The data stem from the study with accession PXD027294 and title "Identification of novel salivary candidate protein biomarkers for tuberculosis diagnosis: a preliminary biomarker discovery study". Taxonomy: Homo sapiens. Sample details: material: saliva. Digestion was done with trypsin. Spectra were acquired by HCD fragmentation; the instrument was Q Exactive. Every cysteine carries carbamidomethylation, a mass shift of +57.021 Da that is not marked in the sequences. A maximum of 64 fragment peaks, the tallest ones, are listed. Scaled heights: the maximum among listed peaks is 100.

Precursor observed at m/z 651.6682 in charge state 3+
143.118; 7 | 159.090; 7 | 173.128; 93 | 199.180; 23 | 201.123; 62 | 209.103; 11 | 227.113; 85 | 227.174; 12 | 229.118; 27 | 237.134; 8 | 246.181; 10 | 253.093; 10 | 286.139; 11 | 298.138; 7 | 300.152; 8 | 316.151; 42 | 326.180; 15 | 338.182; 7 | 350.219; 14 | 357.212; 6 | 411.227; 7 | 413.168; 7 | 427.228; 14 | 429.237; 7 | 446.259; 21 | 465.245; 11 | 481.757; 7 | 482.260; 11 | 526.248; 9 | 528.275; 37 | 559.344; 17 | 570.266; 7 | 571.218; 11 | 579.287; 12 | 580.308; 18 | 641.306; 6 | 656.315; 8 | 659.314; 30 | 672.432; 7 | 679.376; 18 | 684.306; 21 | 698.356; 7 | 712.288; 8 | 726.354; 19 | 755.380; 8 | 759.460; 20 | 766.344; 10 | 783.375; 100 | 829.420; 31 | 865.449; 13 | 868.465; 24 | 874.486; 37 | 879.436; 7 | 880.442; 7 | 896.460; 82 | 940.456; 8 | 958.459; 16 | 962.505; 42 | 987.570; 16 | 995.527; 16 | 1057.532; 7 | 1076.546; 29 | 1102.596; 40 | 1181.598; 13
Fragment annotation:
227.113,y2
326.180,y3
427.228,y4
528.275,y5
659.314,y6
829.420,y8
958.459,y9
1057.532,y10
350.219,b3
465.245,b4
579.287,b5
726.354,b6
783.375,b7
896.460,b8
995.527,b9
1181.598,b11
209.103,y2-H2O
641.306,y6-H2O
940.456,y9-H2O
766.344,b7-NH3
879.436,b8-NH3
698.356,a6
755.380,a7
868.465,a8
173.128,internal-TV-CO
201.123,internal-TV
229.118,internal-VE
237.134,internal-VH
253.093,internal-HD
286.139,internal-VEG
300.152,internal-EGL
338.182,internal-TVH
880.442,b8-NH3 13C
Putative peptide: VIHDNFGIVEGLMTTVHA, confident
Mods: none; Elemental formula: C87H137N23O26S; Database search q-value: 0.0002; Protein match: Glyceraldehyde-3-phosphate dehydrogenase (GAPDH, P04406); Protein positions: 163-180; Protein's organism: Homo sapiens; Neutral mass: 1951.983 Da; Stretches of unproven order: V1-H3, H17-A18